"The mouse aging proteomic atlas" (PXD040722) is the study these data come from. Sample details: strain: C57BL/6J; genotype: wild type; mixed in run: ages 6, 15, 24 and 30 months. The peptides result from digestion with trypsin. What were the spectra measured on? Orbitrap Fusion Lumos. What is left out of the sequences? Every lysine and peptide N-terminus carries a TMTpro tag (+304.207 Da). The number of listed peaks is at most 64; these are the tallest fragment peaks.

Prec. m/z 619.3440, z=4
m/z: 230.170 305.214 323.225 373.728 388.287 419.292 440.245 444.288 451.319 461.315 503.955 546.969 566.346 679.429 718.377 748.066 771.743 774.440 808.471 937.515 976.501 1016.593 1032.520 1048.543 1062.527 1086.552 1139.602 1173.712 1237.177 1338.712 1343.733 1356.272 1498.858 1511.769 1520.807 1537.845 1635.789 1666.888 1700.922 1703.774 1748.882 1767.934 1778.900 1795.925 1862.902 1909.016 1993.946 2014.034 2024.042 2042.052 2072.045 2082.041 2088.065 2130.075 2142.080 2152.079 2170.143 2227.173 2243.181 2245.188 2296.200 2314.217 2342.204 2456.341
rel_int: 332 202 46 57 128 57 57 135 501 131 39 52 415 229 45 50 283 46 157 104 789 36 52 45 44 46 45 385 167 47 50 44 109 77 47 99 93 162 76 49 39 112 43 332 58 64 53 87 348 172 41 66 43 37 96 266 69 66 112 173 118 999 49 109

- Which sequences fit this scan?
  1. RPSESDKEEELDK [99%]

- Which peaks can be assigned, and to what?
  b6 976.501, y1 451.319, y2 566.346, b12 2024.042, b10 1795.925, y3 679.429, whole tag 305.214, b9 1666.888, y4 808.471, b1 461.315, a10 1767.934, y7 1498.858, y5 937.515, b8 1537.845, y12 2014.034, y9 1700.922, b11 1909.016, b8-NH3 1520.807, b4 774.440, y6-H2O 1048.543, b10-NH3 1778.900

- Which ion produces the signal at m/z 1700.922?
  That's y9 at m/z 1700.922, in other words the last 9 residues (SDKEEELDK), charge 1+.